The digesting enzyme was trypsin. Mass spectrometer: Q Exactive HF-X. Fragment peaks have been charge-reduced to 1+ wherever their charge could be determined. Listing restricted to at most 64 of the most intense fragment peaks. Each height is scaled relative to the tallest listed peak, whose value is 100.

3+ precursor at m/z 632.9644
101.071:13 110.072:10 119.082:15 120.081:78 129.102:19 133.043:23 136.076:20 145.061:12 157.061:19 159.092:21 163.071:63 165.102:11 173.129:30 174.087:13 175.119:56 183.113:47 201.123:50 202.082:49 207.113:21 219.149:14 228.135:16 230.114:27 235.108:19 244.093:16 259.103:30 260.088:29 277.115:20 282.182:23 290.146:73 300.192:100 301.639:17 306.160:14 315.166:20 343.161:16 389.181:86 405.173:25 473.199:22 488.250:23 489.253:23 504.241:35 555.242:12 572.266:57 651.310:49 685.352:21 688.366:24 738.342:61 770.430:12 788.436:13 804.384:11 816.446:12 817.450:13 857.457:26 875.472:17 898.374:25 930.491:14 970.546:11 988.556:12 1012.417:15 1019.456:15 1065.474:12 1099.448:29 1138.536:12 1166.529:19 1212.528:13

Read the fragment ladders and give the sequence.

Neutral mass 1895.871 Da (precursor m/z 632.9644, 3+).

y series, reading in from the C-terminus, initial value water plus a proton (19.018):
y1 175.119: +156.101 = R
y2 290.146: +115.027 = D
y3 405.173: +115.027 = D
y4 504.241: +99.068 = V
y5 651.310: +147.069 = F
y6 738.342: +87.032 = S
y7 898.374: +160.032 = C(+57.02)
y8 1012.417: +114.043 = N
y9 1099.448: +87.031 = S
y10 1212.528: +113.080 = L/I
Beyond the last y ion, up to the whole peptide (MH+): 684.35 = an unresolved gap

Start at 1.007 (a proton) and follow the b series from the N-terminus:
b2 230.114: +229.107 = a mass that would fit Q + T
b4 473.199: +243.085 = a mass that would fit D + Q, or E + N, or G + W
b5 572.266: +99.067 = V
b6 685.352: +113.086 = L/I

These singly charged ions give only part of the sequence: <gap 229.107><gap 243.085>VLLSNC[Carbamidomethyl]SFVDDR. Mass does not tell L from I, so L stands for either.

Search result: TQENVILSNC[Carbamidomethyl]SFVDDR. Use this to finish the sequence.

TQ accounts for the 229.107 gap (calc. 229.106).
EN accounts for the 243.085 gap (calc. 243.086).
Whole peptide: calculated 1895.868 Da, measured 1895.871.

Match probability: 0.99
What each peak is: immonium Q = 101.071; immonium F = 120.081; immonium C(cam) = 133.043; y1 = 175.119; b2 = 230.114; y2 = 290.146; int(LSN) = 315.166; int(ENV) = 343.161; y3 = 405.173; b4 = 473.199; y4 = 504.241; b5-NH3 = 555.242; b5 = 572.266; y5 = 651.310; b6 = 685.352; y6 = 738.342; y7 = 898.374; y8 = 1012.417; y9 = 1099.448; y10 = 1212.528